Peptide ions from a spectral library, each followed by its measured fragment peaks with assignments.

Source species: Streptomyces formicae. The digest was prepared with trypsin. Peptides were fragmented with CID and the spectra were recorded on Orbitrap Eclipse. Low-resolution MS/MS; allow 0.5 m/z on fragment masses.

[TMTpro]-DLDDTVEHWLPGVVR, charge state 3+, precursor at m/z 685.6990
324.1 = 6, 420.2 = 7 b1, 473.3 = 7, 482.3 = 33 y8^2, 482.8 = 26, 483.2 = 8,
527.4 = 100 y5, 528.3 = 39 y5 isotope, 546.7 = 13 y9^2 or b7^2, 547.4 = 9, 601.3 = 11, 601.8 = 10,
604.8 = 13, 606.2 = 9 b8-18^2, 615.3 = 62 b8^2, 615.8 = 67, 616.4 = 15, 640.4 = 77 y6,
641.4 = 41 y6 isotope, 642.5 = 6, 646.8 = 16 y11^2, 647.4 = 48, 648.3 = 25, 649.2 = 10,
650.3 = 6, 694.3 = 7, 694.9 = 11, 704.4 = 13 y12^2, 704.9 = 17, 708.3 = 42 b9^2,
709.0 = 71, 763.3 = 34 b4, 764.3 = 22 b4 isotope, 764.8 = 25, 765.3 = 78 b10^2, 765.9 = 21,
766.5 = 6, 818.8 = 9 y14^2, 819.4 = 7, 826.5 = 78 y7, 827.5 = 64, 828.6 = 14,
846.3 = 7 b5-18, 864.4 = 16 b5, 865.4 = 10 b5 isotope, 891.9 = 7 b13^2, 906.0 = 22, 906.6 = 39,
940.9 = 10, 941.4 = 22 b14^2, 941.9 = 7, 947.9 = 13, 948.4 = 29, 949.0 = 12,
949.5 = 8, 949.9 = 12, 950.9 = 7, 951.4 = 6, 963.5 = 36 y8 or b6, 964.5 = 35,
965.5 = 7, 1092.5 = 76 y9 or b7, 1093.6 = 61, 1094.5 = 12
Estimated confidence: 99%

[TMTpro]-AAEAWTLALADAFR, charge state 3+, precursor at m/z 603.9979
322.2 = 11 y2, 393.3 = 6 y3, 451.3 = 9, 458.7 = 8, 466.8 = 4, 467.7 = 13,
468.2 = 5, 489.2 = 6 y9^2, 490.2 = 4, 491.2 = 8 y4-17, 503.8 = 8, 504.3 = 3,
505.3 = 4, 508.3 = 32 y4, 509.2 = 8 y4 isotope, 515.3 = 49 b7-18^2, 515.9 = 14, 524.2 = 21 b7^2,
524.8 = 8, 530.2 = 5, 533.4 = 5, 544.2 = 4, 545.2 = 4, 547.3 = 4,
551.2 = 5, 552.3 = 4, 554.1 = 4, 554.6 = 4, 555.0 = 6, 558.3 = 9 b3-18,
558.9 = 5, 559.3 = 4, 559.9 = 100 b8^2, 561.3 = 9 y5-18, 568.4 = 8, 569.3 = 3,
576.3 = 10 b3, 579.3 = 39 y5, 580.3 = 8 y5 isotope, 583.1 = 4, 586.3 = 38, 587.3 = 10,
589.3 = 4, 594.8 = 5, 595.3 = 8, 616.3 = 22 b9^2, 616.9 = 7, 647.3 = 3 b4,
651.8 = 38 b10^2, 652.3 = 16, 692.4 = 25 y6, 693.3 = 7 y6 isotope, 709.2 = 4, 744.9 = 16 b12^2,
745.4 = 8, 763.4 = 21 y7, 764.4 = 6 y7 isotope, 794.9 = 4, 818.4 = 8, 818.9 = 5,
819.5 = 4, 833.5 = 5 b5, 859.5 = 4, 876.5 = 4 y8
Estimated confidence: 99%